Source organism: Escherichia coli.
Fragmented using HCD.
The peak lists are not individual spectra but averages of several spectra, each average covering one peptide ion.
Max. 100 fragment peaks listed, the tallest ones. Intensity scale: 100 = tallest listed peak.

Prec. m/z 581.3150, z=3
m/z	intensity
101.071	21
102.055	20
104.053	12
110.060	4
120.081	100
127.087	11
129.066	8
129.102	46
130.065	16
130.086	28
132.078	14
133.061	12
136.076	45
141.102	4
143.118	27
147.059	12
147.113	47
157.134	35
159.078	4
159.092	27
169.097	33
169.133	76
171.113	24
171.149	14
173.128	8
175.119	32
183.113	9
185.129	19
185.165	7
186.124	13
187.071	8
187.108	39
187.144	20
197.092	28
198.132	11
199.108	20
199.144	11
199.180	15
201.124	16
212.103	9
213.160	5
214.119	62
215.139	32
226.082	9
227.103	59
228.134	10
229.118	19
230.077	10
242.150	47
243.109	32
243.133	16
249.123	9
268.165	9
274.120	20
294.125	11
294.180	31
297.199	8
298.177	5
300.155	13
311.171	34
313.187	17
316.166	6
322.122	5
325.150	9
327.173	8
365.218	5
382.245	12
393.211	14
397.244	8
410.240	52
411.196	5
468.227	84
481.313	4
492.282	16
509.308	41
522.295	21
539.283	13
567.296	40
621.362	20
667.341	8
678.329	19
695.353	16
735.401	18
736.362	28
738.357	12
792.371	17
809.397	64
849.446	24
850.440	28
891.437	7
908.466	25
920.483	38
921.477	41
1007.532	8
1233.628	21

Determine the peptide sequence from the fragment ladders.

The precursor's neutral mass is 1740.923 Da, given m/z 581.3150 and charge 3+.

y ladder from the C-terminus, baseline water + proton = 19.018:
y1 147.113: +128.095 = K
y2 294.180: +147.067 = F
y 468.227: +174.047 = perhaps A + C, or S + S (order unknown)
y 567.296: +99.069 = V
y 695.353: +128.057 = Q
y 809.397: +114.044 = N
y 908.466: +99.069 = V
y 1007.532: +99.066 = V
y 1233.628: +226.096 = perhaps E + P (order unknown)
Mass difference, last y ion to MH+: 508.30 = unidentified residues

b-ion ladder, read starting at the N-terminus, from a single proton (1.007):
b2 214.119: +213.112 = perhaps G + R, or N + V (order unknown)
b3 311.171: +97.052 = P
b4 410.240: +99.069 = V
b5 509.308: +99.068 = V
b7 735.401: +226.093 = perhaps E + P (order unknown)

These steps get as far as {213.112}PVV{226.093}VVNQV{174.047}FK, leaving the gaps open.

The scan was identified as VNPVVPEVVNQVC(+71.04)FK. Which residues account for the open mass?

213.112 Da is VN, whose residues add up to 213.111.
226.093 Da is PE, whose residues add up to 226.095.
174.047 Da is C(+71.04), whose residues add up to 174.046.
Peptide mass: 1740.923 Da (calculated).

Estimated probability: 0.99
Fragment ions:
147.113 → y1
294.180 → y2
468.227 → y3
567.296 → y4
695.353 → y5
809.397 → y6
908.466 → y7
1007.532 → y8
1233.628 → y10
214.119 → b2
311.171 → b3
410.240 → b4
509.308 → b5
735.401 → b7
129.102 → y1-18
130.086 → y1-17
678.329 → y5-17
792.371 → y6-17
891.437 → y7-17
197.092 → b2-17
393.211 → b4-17
492.282 → b5-17
186.124 → a2
382.245 → a4
481.313 → a5
313.187 → VVN internal
522.295 → PVVPE internal
539.283 → PEVVN internal
621.362 → PVVPEV internal
667.341 → PEVVNQ internal
101.071 → immonium Q
102.055 → immonium E
120.081 → immonium F